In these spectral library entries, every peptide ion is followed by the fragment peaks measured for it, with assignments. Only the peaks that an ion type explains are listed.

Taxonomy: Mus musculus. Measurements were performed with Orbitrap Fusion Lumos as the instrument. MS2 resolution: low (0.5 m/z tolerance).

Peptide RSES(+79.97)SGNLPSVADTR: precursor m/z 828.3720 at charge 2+
[129.17,0.116] [a1]
[175.08,0.081] [y1]
[226.12,0.139] [b2-H2O]
[244.13,0.079] [b2]
[259.12,0.057] [y2-NH3]
[276.16,0.892] [y2]
[345.23,0.065] [a3]
[356.10,0.041] [b3-NH3]
[442.17,0.121] [b4-H3PO4]
[444.26,0.050] [y4-H2O]
[700.26,0.044] [b7-H3PO4]
[745.22,0.119] [y7]
[746.14,0.067] [y7 M+1]
[779.41,1.000] [parent-H3PO4 2+]
[813.37,0.050] [b8-H3PO4]
[1095.50,0.050] [b10]
[1116.49,0.051] [y11]
[1282.49,0.332] [b13-H3PO4]
[1314.48,0.039] [y13-H3PO4]
Confidence: 85%
Not ruled out: RSESS(+79.97)GNLPSVADTR (confidence 5%); RS(+79.97)ESSGNLPSVADTR (confidence 5%)